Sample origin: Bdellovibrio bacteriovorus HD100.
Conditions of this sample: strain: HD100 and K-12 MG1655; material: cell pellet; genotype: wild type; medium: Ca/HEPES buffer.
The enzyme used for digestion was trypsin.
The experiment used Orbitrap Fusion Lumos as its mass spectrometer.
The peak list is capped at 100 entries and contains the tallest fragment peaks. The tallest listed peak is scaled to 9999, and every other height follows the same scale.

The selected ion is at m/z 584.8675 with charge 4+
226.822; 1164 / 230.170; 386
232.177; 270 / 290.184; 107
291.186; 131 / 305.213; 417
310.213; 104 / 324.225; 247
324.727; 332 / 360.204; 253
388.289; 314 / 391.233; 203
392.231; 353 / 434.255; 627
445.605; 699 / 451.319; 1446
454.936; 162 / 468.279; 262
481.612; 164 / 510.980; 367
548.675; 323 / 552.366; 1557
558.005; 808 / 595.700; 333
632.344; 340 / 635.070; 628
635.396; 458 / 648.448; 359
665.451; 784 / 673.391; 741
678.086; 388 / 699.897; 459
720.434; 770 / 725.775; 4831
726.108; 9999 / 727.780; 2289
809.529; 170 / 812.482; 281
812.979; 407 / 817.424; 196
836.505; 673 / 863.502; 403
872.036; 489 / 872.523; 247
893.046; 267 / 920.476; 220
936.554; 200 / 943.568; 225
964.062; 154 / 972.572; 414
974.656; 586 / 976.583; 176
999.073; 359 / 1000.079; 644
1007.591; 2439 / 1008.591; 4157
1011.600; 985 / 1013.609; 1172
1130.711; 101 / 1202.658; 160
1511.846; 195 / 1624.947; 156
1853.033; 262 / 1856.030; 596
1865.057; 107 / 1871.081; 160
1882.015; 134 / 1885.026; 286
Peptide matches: {"(tmtpro)-EERPNK(tmtpro)PVLITK(tmtpro)": "99%"}
Chemical formula: C87[13C]21H185N21[15N]6O28
Theoretical neutral mass: 2335.4409 Da
Precursor error: -0.0 ppm
Intensity explained: 20%
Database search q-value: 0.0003
From protein: FecR protein domain-containing protein (Bd2405, Q6MKI5)
Order taken from the database: E2-R3, P4-K6, P7-L9
Peak assignments: 305.21 = tag ion; 324.23 = y(3)-H2O 2+; 360.20 = b(3) 2+; 434.26 = b(1); 451.32 = y(1); 454.94 = b(6) 3+; 552.37 = y(2); 558.01 = b(9) 3+; 595.70 = b(10) 3+; 635.07 = y(11) 3+; 665.45 = y(3); 673.39 = b(6)-NH3 2+; 809.53 = y(9) 2+; 836.51 = b(9) 2+; 893.05 = b(10) 2+; 943.57 = b(11) 2+; 974.66 = y(6)